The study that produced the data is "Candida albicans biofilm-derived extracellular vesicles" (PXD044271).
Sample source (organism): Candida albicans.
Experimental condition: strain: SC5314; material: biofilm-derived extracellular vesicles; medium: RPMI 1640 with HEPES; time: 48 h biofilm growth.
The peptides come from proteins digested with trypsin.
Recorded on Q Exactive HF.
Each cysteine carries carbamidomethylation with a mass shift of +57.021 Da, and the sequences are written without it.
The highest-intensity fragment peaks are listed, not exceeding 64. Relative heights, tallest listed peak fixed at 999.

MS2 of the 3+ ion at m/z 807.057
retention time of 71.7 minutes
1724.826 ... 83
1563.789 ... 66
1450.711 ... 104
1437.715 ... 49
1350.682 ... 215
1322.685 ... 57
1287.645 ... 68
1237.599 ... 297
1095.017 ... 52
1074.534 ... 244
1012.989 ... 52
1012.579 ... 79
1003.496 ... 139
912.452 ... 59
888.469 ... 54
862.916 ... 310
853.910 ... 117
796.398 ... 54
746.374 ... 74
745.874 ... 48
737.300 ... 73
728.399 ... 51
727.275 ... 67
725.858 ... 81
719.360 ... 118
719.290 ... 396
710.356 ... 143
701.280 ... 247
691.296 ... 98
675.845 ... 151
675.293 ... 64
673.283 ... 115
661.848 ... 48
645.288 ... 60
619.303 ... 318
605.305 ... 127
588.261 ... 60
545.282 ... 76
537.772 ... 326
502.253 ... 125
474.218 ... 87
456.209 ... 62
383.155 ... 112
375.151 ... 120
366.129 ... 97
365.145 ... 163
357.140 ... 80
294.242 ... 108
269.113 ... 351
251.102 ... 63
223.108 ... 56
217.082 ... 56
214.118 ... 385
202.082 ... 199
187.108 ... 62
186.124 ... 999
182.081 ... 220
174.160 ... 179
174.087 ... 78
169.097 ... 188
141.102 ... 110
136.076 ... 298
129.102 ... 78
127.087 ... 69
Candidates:
- NVPAGYRPFVDAYISATDVNSY [probable, 90%]
Elemental formula: C110H159N27O35; Calculated mass: 2418.1492 Da; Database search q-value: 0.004; Protein's organism: Candida albicans; Observed mass: 2418.149 Da; Cleavage: one end was not made by the enzyme; Order not shown by the fragments: N1-V2, P3-A12, S15-V19
Ion assignments:
immonium Y: 136.076
y1: 182.081
a2: 186.124
b2: 214.118
y2-H2O: 251.102
y2: 269.113
y3-H2O: 365.145
y3-NH3: 366.129
int. SATD: 375.151
y3: 383.155
int. PAGYR: 545.282
b13++: 725.858
y20-NH3++: 1095.017
b12: 1287.645
b13: 1450.711
b14: 1563.789